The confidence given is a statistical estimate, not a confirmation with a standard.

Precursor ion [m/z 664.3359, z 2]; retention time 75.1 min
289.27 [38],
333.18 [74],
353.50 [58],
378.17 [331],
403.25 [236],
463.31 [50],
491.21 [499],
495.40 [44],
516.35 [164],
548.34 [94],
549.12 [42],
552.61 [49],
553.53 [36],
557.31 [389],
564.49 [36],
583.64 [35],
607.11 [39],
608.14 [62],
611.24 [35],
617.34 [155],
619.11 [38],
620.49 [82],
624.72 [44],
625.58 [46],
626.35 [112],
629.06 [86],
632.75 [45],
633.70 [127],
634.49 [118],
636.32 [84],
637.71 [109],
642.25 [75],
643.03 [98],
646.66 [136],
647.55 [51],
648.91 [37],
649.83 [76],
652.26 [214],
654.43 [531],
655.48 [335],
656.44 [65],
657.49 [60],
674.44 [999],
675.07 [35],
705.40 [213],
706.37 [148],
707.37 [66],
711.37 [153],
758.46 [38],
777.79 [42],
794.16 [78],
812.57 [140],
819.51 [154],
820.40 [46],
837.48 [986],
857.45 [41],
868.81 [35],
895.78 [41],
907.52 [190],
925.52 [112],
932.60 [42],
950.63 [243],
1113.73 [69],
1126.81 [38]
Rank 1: DVYLYGTINNR
Posterior probability: 99%
Other possibilities: none close
Modifications: none; Theoretical neutral mass: 1326.6568 Da; Cleavages seen: 8 of 10; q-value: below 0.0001
Fragment annotation: 289.27 y2, 403.25 y3, 516.35 y4, 617.34 y5, 674.44 y6, 837.48 y7, 950.63 y8, 1113.73 y9, 557.31 y9++, 378.17 b3, 491.21 b4, 654.43 b5, 711.37 b6, 812.57 b7, 925.52 b8, 819.51 y7-H2O, 932.60 y8-H2O, 548.34 y9-H2O++, 636.32 b5-H2O, 907.52 b8-H2O, 463.31 a4, 626.35 a5

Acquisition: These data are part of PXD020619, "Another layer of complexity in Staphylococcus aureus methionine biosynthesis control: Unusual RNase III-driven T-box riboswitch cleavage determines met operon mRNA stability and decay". Material from Staphylococcus aureus subsp. aureus str. Newman was analysed. Recorded for this sample: strain: Newman; material: cells; medium: chemically defined medium without methionine; treatment: methionine addition after methionine deprivation; dose: 10 mM methionine; time: 60 min after methionine addition; method: Orbitrap Elite, label-free. Enzymatic digestion was performed using trypsin. Fragmentation technique: CID. Fragment tolerance: 0.5 m/z.